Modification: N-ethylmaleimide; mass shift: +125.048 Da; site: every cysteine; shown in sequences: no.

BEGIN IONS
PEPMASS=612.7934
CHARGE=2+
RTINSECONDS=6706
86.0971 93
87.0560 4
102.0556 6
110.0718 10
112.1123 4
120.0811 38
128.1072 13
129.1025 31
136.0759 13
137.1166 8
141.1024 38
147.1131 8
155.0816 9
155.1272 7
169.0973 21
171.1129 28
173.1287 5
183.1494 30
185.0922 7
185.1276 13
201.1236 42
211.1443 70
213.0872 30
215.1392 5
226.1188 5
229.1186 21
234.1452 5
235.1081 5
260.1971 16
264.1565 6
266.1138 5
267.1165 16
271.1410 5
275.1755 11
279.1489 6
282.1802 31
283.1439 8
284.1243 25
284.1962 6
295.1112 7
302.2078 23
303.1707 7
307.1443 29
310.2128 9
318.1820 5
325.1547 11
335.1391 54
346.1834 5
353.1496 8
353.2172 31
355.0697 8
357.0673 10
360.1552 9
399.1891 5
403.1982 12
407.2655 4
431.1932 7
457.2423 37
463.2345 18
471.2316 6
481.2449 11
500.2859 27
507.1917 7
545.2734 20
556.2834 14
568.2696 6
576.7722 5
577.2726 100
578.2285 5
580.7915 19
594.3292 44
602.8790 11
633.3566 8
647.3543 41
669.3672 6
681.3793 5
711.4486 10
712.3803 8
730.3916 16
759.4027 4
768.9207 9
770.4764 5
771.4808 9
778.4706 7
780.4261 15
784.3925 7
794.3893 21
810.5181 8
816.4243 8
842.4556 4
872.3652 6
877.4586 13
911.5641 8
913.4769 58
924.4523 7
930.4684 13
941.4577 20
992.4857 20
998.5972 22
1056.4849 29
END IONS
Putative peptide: APDFM[Oxidation]FFAPR[Label:13C(6)15N(4)]
Probability correct: 0.99
Mods: oxidation on M5 and a heavy SILAC label on R10 | Formula: C52[13C]6H79N9[15N]4O14S | Precursor error: +4.0 ppm | Matched intensity: 36% | Observed mass: 1223.572 Da | Order not fixed by the main ion series: none
Matched peaks: 185.1276 -> y1 | 282.1802 -> y2 | 353.2172 -> y3 | 500.2859 -> y4 | 647.3543 -> y5 | 794.3893 -> y6 | 941.4577 -> y7 | 471.2316 -> y7 2+ | 1056.4849 -> y8 | 577.2726 -> y9 2+ | 169.0973 -> b2 | 284.1243 -> b3 | 431.1932 -> b4 | 578.2285 -> b5 | 872.3652 -> b7 | 730.3916 -> y6-CH4SO | 877.4586 -> y7-CH4SO | 992.4857 -> y8-CH4SO | 545.2734 -> y9-CH4SO 2+ | 568.2696 -> y9-H2O 2+ | 266.1138 -> b3-H2O | 141.1024 -> a2 | 403.1982 -> a4 | 580.7915 -> prec-CH4SO 2+ | 360.1552 -> internal-PDF | 463.2345 -> internal-FFAP | 507.1917 -> internal-PDFM[Oxidation] | 120.0811 -> imm F

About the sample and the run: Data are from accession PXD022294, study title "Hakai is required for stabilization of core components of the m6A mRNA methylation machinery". The specimen is from Drosophila melanogaster. The sample: strain: S2R+; material: cells; silac mix: Hakai knockdown (heavy) vs lacZ control knockdown (light), forward. Proteins were proteolysed with trypsin. Run on Q Exactive Plus, fragmented with HCD.